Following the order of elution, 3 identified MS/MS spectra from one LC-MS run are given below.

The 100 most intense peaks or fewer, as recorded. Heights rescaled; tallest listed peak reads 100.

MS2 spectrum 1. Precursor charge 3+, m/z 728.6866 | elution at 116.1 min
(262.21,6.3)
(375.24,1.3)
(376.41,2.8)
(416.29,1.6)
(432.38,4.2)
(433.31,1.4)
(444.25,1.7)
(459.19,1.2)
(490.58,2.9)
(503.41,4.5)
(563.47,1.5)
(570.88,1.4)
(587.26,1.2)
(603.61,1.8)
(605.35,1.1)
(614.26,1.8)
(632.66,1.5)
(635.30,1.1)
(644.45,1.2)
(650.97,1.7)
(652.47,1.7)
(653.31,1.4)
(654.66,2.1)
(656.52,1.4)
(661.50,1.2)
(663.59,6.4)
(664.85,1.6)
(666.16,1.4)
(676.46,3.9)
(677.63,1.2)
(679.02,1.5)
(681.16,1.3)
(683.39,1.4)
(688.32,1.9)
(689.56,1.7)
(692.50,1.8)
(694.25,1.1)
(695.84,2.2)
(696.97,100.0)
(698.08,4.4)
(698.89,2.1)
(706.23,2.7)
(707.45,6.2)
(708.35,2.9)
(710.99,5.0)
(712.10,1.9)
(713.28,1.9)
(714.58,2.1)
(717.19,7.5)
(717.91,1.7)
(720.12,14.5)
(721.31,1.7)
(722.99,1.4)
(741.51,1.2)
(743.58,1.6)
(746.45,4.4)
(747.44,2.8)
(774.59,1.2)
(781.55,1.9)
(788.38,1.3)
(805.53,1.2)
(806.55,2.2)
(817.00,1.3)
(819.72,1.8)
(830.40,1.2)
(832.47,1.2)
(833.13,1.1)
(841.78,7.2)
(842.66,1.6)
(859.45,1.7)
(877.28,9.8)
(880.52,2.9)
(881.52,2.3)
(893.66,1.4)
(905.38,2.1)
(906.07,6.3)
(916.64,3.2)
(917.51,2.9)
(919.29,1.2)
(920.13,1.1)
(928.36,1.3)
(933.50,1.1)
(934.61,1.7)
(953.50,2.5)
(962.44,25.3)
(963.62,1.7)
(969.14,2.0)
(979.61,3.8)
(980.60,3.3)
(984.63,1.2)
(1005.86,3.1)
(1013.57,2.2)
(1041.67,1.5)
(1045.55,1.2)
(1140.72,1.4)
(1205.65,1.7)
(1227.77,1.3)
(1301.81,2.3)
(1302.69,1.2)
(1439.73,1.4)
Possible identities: {"[+229.1629]-DDSGIYVC[+57.0215]EGINEAGISR": "high, 90%"}
Molecular formula: C88[13C]4H147N24[15N]O34S
Assigned peaks:
ion	m/z
y2	262.21
y4	432.38
y5	503.41
y7	746.45
y9	916.64
b6	880.52
b7	979.61
b10^2	663.59
b11^2	720.12
b14^2	877.28
b16^2	962.44
b11-H2O^2	710.99
y4 M+1	433.31

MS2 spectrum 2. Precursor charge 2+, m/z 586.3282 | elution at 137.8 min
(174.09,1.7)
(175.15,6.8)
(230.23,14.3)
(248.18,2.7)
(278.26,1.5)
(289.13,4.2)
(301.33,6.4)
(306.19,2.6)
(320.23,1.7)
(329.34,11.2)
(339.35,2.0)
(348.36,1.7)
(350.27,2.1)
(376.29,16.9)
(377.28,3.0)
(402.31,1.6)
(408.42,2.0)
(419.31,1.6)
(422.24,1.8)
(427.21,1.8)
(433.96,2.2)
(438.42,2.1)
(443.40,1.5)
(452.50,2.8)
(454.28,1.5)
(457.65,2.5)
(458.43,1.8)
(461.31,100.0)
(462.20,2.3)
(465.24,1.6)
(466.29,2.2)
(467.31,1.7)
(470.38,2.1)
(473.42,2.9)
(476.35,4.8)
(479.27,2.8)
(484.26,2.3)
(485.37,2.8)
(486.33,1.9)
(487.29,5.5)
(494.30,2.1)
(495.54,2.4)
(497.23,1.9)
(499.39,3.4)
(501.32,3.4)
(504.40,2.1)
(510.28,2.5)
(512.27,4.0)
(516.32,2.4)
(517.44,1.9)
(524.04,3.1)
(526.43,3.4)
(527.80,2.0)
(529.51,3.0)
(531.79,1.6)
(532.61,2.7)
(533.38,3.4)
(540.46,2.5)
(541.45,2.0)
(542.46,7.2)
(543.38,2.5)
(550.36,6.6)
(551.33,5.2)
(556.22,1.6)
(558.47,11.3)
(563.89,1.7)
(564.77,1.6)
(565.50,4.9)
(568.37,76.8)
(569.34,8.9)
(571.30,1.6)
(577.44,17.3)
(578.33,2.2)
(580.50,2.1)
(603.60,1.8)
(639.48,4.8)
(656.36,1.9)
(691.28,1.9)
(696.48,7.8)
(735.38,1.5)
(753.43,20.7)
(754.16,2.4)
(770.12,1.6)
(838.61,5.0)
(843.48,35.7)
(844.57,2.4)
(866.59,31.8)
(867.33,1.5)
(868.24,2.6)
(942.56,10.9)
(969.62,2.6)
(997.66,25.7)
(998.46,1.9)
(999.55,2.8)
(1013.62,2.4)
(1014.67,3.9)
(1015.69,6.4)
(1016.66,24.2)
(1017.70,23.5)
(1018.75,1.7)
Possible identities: {"[+229.1629]-VFYNIMR": "very high, 99%"}
Molecular formula: C52[13C]4H87N12[15N]O12S
Assigned peaks:
ion	m/z
y1	175.15
y2	306.19
y4	533.38
y5	696.48
y6	843.48
b1	329.34
b2	476.35
b3	639.48
b4	753.43
b5	866.59
b6	997.66
y4-NH3	516.32
a1	301.33
a5	838.61
a6	969.62
prec-H2O^2	577.44
y6 M+1	844.57

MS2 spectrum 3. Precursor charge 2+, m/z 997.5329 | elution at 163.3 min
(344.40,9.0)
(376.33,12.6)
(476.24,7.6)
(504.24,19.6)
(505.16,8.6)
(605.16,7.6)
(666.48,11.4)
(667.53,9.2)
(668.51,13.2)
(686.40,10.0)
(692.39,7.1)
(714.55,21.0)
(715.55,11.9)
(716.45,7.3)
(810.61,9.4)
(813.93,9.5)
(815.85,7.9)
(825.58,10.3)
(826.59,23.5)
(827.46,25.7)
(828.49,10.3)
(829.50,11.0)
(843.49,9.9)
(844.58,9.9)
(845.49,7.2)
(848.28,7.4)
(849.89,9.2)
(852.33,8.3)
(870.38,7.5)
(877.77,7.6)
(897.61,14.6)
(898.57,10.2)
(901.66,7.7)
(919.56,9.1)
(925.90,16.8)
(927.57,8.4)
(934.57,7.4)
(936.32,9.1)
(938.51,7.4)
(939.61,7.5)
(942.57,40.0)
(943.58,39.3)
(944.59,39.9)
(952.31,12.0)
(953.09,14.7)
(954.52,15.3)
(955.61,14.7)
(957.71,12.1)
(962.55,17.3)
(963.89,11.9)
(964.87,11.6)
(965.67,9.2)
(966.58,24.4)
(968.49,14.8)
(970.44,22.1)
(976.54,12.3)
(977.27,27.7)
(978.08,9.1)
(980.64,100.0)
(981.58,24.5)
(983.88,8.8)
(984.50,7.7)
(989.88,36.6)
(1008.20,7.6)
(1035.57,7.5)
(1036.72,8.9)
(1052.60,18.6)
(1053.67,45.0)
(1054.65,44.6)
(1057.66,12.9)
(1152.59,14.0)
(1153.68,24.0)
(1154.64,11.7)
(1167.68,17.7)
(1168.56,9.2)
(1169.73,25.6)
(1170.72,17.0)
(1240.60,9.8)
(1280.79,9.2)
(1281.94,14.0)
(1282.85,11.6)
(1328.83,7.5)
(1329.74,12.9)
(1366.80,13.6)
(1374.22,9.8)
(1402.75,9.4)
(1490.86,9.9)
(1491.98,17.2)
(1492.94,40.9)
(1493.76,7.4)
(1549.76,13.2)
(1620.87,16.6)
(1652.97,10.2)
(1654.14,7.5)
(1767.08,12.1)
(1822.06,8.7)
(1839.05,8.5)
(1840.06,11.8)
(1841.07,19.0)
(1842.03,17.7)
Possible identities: {"[+229.1629]-NC[+57.0215]PLIDNIC[+57.0215]AFAK[+229.1629]": "high, 90%"}
Molecular formula: C82[13C]8H146N20[15N]2O24S2
Assigned peaks:
ion	m/z
y1	376.33
y5	825.58
y6	938.51
y7	1052.60
y8	1167.68
y9	1280.79
y11	1490.86
b1	344.40
b2	504.24
b4	714.55
b5	827.46
b6	942.57
b8	1169.73
b9	1329.74
y7-NH3	1035.57
b8-NH3	1152.59
a2	476.24
a4	686.40
b2 M+1	505.16
b4 M+1	715.55
b5 M+1	828.49
y8 M+1	1168.56
b8 M+1	1170.72

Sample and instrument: This sample is of Mus musculus origin. Biotinylated probe pulldowns from NIH3T3 cell lysates; on-bead reduction, alkylation and trypsin digestion; C18 stage-tip desalting; TMT6/TMT10 labelling or label-free; Orbitrap Eclipse with real-time search and Q Exactive HF. Peptides were produced with trypsin as the protease. These are CID spectra. The fragment scans are low resolution (about ±0.5 m/z).